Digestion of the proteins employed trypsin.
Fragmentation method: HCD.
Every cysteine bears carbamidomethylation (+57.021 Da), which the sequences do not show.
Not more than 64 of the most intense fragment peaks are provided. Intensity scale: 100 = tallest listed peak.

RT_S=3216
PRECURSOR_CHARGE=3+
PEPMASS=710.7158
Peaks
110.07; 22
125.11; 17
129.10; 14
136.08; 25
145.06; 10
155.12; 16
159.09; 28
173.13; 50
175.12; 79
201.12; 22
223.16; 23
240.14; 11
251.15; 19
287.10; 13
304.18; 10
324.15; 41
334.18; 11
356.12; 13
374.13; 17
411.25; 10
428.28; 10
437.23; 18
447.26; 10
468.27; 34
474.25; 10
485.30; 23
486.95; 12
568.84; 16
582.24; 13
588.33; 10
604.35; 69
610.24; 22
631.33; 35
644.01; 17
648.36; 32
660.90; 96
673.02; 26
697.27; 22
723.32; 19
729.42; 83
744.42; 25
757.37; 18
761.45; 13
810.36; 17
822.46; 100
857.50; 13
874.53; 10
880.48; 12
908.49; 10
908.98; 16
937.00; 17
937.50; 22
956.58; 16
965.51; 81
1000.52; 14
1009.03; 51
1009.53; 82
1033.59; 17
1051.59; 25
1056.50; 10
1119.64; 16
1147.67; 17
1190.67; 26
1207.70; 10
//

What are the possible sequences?
LSGGGDWHIAYVLLYGPRR (confidence 99%)

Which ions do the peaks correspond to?
mz,ion
110.07,Imm-H
136.08,Imm-Y
145.06,int. SG
159.09,Imm-W
173.13,a2
175.12,y1
201.12,b2
223.16,int. HI-CO
240.14,b3-H2O
251.15,int. HI
287.10,int. GGGD
324.15,int. WH
334.18,int. AYV
411.25,y3-NH3
428.28,y3
437.23,int. WHI
447.26,int. IAYV
468.27,y4-NH3
474.25,int. YGPR
485.30,y4
568.84,y9^2+
604.35,y10^2+
631.33,y5-NH3
644.01,y17^3+
648.36,y5
660.90,y11^2+
673.02,y18^3+
729.42,y12^2+
744.42,y6-NH3
761.45,y6
810.36,b8
822.46,y13^2+
857.50,y7-NH3
874.53,y7
908.49,y15^2+
937.00,y16^2+
937.50,y16^2+ isotope
956.58,y8-NH3
965.51,y17^2+
1000.52,y18-NH3^2+
1009.03,y18^2+
1009.53,y18^2+ isotope
1119.64,y9-NH3
1190.67,y10-NH3
1207.70,y10